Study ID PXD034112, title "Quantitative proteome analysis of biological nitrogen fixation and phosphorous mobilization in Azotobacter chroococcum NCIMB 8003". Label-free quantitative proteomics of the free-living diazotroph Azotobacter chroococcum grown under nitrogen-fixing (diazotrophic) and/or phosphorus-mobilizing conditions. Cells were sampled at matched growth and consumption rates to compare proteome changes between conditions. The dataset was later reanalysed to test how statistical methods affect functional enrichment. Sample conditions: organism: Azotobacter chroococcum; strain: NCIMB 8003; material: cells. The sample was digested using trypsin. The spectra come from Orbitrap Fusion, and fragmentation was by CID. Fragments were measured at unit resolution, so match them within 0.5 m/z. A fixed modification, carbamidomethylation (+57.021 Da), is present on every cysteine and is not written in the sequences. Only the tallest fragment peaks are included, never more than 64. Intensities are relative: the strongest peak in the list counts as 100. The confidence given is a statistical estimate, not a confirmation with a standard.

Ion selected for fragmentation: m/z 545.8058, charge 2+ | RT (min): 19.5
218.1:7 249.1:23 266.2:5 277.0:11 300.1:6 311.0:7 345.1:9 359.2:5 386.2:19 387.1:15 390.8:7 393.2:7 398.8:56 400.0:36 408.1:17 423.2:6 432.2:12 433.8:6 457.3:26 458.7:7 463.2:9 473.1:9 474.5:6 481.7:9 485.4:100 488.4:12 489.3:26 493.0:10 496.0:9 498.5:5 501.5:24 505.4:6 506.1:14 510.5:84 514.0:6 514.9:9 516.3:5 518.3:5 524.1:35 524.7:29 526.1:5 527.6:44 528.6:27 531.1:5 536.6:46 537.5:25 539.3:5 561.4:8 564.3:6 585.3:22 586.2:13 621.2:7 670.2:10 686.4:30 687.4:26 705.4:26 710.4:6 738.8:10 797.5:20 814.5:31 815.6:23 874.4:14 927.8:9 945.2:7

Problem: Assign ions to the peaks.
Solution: y2 +AK = 218.1 | y4 +PA = 386.2 | y5 +A = 457.3 | y6 +K = 585.3 | y7 +T = 686.4 | y8 +Q = 814.5 | b4 = 506.1 | b6 +KA = 705.4 | b4-NH3 = 489.3 | a2 = 249.1 | prec-H2O++ = 536.6

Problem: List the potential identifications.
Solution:
1. FEQTKAPAAK 99%

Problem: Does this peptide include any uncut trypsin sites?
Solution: It contains 1, located after K5.

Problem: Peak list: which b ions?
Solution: b4 and b6.